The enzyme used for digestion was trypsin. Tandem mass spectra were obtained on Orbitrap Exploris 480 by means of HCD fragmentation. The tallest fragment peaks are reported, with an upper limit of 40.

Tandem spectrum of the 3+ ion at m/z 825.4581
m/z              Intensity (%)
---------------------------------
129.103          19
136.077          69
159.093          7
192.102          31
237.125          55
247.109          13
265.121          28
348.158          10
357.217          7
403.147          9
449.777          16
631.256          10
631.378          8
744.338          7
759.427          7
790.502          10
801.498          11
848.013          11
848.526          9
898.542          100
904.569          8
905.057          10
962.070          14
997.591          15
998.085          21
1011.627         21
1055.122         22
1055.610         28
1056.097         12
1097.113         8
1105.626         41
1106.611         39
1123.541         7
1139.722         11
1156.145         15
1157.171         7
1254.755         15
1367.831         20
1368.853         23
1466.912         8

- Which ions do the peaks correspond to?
  631.378 is y5; 801.498 is y7 +GI; 898.542 is y8 +P; 449.777 is y8++; 1011.627 is y9 +L; 1139.722 is y10 +K; 1254.755 is y11 +D; 1367.831 is y12 +L; 1466.912 is y13 +V; 790.502 is y14++ +L; 848.013 is y15++ +D; 904.569 is y16++ +I; 962.070 is y17++ +D; 997.591 is y18++ +A; 1105.626 is y20++ +TD; 1156.145 is y21++ +T; 265.121 is b2 +YT; 1097.113 is y20-NH3++; 247.109 is b2-H2O; 348.158 is b3-H2O; 237.125 is a2; 357.217 is internal LDK; 403.147 is internal TDAD; 136.077 is imm Y; 998.085 is y18++ M+1

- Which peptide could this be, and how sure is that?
  YTTDADIDLVLDKLPGIIETLR - 99%